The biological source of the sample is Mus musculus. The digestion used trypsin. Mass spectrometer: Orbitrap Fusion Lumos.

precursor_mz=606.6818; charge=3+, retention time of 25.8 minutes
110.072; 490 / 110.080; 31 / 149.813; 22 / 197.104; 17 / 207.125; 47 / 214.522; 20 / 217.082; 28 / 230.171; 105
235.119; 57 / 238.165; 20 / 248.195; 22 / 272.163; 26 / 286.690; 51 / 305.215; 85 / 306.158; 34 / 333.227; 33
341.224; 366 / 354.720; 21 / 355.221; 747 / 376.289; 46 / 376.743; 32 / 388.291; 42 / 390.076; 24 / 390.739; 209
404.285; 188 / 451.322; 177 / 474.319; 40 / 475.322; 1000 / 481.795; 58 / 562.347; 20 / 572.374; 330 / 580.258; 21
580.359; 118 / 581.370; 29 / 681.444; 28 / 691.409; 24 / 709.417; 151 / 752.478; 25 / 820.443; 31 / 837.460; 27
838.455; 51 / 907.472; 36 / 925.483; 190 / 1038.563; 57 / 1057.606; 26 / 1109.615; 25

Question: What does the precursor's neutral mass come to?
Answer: 1817.024 Da, obtained as 3 × (m/z − 1.00728).

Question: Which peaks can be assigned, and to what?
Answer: 451.322 = y1 +K[TMTpro], 580.359 = y2 +E, 838.455 = y4 +EE, 925.483 = y5 +S, 1038.563 = y6 +L, 404.285 = b1 +[TMTpro]-V, 475.322 = b2 +A, 572.374 = b3 +P, 355.221 = b4++ +H, 390.739 = b5++ +A, 820.443 = y4-H2O, 907.472 = y5-H2O, 481.795 = b7-H2O++, 376.289 = a1, 207.125 = int. PH-CO, 217.082 = int. SE, 235.119 = int. PH, 272.163 = int. ALS, 306.158 = int. APH, 110.072 = imm. H, 305.215 = whole tag

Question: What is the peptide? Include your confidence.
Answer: [TMTpro]-VAPHALSEEEK[TMTpro] (firm, 99%)

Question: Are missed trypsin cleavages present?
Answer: Count: 0.

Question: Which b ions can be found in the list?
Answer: b1, b2, b3, b4 and b5.

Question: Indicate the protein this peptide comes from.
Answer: Importin-11 (Ipo11, Q8K2V6), residues 77 to 87.